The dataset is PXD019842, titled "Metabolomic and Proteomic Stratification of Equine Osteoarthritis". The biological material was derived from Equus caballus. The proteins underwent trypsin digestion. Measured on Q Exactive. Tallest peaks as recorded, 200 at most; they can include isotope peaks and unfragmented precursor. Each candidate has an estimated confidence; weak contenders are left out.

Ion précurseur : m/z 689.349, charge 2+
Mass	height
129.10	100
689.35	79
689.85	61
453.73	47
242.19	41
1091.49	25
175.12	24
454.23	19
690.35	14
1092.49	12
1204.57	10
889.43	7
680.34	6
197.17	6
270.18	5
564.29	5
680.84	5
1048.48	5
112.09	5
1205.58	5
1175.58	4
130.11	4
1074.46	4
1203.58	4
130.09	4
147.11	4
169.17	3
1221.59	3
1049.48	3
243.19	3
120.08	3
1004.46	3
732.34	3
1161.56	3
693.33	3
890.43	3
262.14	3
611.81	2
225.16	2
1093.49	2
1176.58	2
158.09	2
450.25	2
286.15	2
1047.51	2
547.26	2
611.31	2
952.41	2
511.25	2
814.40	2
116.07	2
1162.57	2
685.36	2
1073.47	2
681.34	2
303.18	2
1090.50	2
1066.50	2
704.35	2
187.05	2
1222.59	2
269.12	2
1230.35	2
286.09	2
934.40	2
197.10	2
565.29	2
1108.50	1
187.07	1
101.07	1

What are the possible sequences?
[Carbamidomethyl]-VISDGRENFQR, probability 90%

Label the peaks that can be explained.
129.10 a1; 689.35 prec²⁺; 689.85 prec²⁺+i; 453.73 y7²⁺; 242.19 a2; 1091.49 y9-NH3; 175.12 y1; 454.23 y7²⁺+i; 690.35 prec²⁺+2i; 1092.49 y9-NH3+i; 1204.57 y10-NH3; 889.43 y7-NH3; 680.34 prec-H2O²⁺; 270.18 b2; 564.29 y4; 680.84 prec-H2O²⁺+i; 112.09 R-NH3 immonium; 1205.58 y10-NH3+i; 1175.58 a10; 130.11 a1+i; 1203.58 b10; 1221.59 y10; 243.19 a2+i; 120.08 F immonium; 1004.46 y8-NH3; 693.33 y5; 890.43 y7-NH3+i; 611.81 y10²⁺+i; 1093.49 y9-NH3+2i; 1176.58 a10+i; 158.09 y1-NH3; 450.25 y3; 286.15 y2-NH3; 547.26 y4-NH3; 611.31 y10²⁺; 511.25 y8²⁺; 814.40 b7; 685.36 b6; 681.34 prec-H2O²⁺+2i; 303.18 y2; 1090.50 y9-H2O; 1222.59 y10+i; 565.29 y4+i; 101.07 Q immonium